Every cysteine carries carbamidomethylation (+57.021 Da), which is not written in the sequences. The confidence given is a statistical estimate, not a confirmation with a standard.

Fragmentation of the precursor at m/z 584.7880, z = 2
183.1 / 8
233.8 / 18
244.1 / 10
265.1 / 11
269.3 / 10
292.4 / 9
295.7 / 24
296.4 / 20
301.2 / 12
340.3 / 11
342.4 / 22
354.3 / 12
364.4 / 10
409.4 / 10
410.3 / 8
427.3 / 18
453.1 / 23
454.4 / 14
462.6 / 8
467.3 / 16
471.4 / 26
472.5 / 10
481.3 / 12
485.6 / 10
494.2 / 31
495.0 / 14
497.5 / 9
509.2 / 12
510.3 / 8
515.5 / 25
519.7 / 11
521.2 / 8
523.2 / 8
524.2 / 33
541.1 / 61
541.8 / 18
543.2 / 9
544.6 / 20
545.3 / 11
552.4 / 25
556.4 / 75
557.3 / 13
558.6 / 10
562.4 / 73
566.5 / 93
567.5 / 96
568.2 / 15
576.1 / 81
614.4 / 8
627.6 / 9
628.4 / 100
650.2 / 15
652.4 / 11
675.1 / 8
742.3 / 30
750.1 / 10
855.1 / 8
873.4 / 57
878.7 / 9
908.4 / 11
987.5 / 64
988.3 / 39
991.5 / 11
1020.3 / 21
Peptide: KGDTILNMNY, probability 0.99
Matched intensity: 36%
Bond coverage: 6 of 9
Taxon: Anaerotignum neopropionicum
Peptide ends: one end was not made by the enzyme
Labelled peaks:
296.4	y2
301.2	b3
427.3	y3
494.2	b9^2
515.5	b5
523.2	y4-18
541.1	y4
576.1	parent-18^2
628.4	b6
742.3	b7
873.4	b8
987.5	b9
988.3	b9+i

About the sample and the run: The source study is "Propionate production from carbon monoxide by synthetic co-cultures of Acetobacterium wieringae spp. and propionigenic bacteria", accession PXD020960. Species in the dataset: Acetobacterium wieringae and Anaerotignum neopropionicum DSM 3847. Conditions of this sample: strain: Acetobacterium wieringae strain JM + Anaerotignum neopropionicum DSM 3847; material: cell pellet; treatment: carbon monoxide with 20 mM acetate; medium: basal medium with 1 mM formate, 0.1 g/L yeast extract, 20 mM acetate, CO/N2/CO2 (50:30:20) headspace; time: day 15; extract: SDS lysate, in-gel trypsin digest; fraction: gel slice 1. The protein sample was treated with trypsin for digestion. These are CID spectra acquired on LTQ Orbitrap. Fragment tolerance: 0.5 m/z.